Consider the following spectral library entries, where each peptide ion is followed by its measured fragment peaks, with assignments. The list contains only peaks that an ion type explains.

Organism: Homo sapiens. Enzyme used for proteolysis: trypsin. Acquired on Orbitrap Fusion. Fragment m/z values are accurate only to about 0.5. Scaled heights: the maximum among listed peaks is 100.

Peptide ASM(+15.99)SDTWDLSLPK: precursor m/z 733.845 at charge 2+
mass=147.10;height=25 = y1
mass=226.06;height=29 = y2-H2O
mass=244.16;height=100 = y2
mass=288.13;height=19 = b3-H2O
mass=340.11;height=18 = y3-NH3
mass=357.24;height=16 = y3
mass=444.25;height=45 = y4
mass=557.45;height=17 = y5
mass=892.30;height=17 = b8-H2O
Confidence: confident, 98%